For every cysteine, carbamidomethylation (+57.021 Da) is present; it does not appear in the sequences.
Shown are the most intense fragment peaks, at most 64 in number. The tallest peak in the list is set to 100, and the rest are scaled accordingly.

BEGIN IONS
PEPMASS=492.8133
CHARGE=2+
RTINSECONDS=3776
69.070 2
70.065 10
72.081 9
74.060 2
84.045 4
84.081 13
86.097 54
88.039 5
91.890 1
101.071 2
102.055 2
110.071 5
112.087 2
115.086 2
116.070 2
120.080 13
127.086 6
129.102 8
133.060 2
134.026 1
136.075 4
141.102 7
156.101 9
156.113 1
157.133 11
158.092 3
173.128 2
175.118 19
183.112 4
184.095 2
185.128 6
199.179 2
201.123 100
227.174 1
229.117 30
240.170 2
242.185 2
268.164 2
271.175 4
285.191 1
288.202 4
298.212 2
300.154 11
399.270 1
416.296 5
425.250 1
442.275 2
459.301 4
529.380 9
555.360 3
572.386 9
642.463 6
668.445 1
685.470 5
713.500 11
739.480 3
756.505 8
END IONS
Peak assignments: a2 201.123 | imm. L/I 86.097 | b2 229.117 | y1 175.118 | b3 300.154 | int. IA-CO 157.133 | y4 572.386 | y6 756.505 | int. IA 185.128 | a1 88.039 | y5 685.470 | y2 288.202 | y3 459.301 | y2-NH3 271.175 | y4-NH3 555.360 | y1-NH3 158.092 | y6-NH3 739.480 | y3-NH3 442.275 | int. LL-CO 199.179 | imm. R-NH3 112.087 | int. IAL 298.212 | int. LK(carb) 285.191 | y5-NH3 668.445 | int. LL 227.174
Peptide: DIALLK(carb)LR (prob. 0.85)
PTMs: carbamylation on K6
Precursor error: -0.7 ppm
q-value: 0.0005
Precursor neutral mass: 983.612 Da
Residues whose order the peaks leave open: D1-I2

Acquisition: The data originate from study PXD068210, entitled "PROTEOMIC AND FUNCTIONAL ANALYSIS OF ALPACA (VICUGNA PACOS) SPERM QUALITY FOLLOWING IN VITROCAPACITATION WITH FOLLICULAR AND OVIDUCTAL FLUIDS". The analysed material came from Vicugna pacos. Fluids centrifuged and filtered; 20 µg protein run into 10% SDS-PAGE, Coomassie stained, lane excised, reduced, alkylated, trypsin in-gel digested, Zip-Tip C18 desalted; nanoLC (EASY-nLC 1000) on Q Exactive, data-dependent MS/MS. Proteolysis was carried out with trypsin. Fragmentation by HCD; spectra measured on Q Exactive.